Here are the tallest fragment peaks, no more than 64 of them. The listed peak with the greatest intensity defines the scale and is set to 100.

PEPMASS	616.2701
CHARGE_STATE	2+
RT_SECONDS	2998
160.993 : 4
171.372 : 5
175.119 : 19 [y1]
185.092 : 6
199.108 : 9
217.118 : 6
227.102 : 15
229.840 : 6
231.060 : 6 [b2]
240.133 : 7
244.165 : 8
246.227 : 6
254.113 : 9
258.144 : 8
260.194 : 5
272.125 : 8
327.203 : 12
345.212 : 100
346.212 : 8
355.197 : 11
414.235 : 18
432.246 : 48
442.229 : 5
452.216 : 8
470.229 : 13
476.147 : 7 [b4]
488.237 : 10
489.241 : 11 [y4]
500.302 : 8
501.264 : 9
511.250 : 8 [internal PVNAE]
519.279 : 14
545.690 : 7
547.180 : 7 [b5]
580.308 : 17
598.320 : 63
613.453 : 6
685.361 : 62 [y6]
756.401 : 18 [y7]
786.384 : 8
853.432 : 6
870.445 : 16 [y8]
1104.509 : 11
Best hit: DDMNAPVNAER
Conf.: 99%
Competing matches: -
Elemental formula: C48H78N16O20S | Precursor error: -3.5 ppm | Neutral mass: 1230.526 Da | Order taken from the database: P6-V7, N8-E10

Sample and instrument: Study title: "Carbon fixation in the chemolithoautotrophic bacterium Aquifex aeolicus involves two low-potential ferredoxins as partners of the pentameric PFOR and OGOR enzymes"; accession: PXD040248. Sample organism: Aquifex aeolicus. Sample conditions: strain: VF5; material: cells; medium: SME mineral medium with thiosulfate under H2/CO2; time: late exponential phase; extract: total protein extract (5% SDS), S-Trap digestion. The digestion used trypsin. Measured on Q Exactive (HCD).